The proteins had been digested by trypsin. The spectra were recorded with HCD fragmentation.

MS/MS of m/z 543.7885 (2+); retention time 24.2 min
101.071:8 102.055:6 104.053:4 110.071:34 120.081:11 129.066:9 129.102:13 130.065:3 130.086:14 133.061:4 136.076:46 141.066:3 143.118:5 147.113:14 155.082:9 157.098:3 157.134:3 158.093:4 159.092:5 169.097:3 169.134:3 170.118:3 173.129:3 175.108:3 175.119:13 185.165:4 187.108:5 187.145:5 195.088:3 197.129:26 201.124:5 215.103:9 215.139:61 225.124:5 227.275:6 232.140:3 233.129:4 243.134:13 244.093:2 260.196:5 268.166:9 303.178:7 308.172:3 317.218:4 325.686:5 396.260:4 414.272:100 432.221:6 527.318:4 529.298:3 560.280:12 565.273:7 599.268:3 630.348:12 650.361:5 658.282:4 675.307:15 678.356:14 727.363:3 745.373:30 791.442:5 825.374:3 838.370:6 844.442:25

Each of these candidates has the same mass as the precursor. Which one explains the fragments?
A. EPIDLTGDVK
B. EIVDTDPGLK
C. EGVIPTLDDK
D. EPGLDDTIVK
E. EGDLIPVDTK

B, peptide EIVDTDPGLK. Matches among the b and y ions: 1 for A, 9 for B, 1 for C, 1 for D and 1 for E.

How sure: 0.99
Annotation: 414.272 is y4+ | 215.139 is a2+ | 745.373 is y7+ | 844.442 is y8+ | 147.113 is y1+ | 130.086 is y1-NH3+ | 243.134 is b2+ | 129.102 is y1-H2O+ | 630.348 is y6+ | 268.166 is internal-PGL | 215.103 is internal-VD | 155.082 is internal-PG | 102.055 is a1+ | 225.124 is b2-H2O+ | 260.196 is y2+ | 187.108 is internal-VD-CO | 317.218 is y3+ | 396.260 is y4-H2O+ | 727.363 is y7-H2O+ | 529.298 is y5+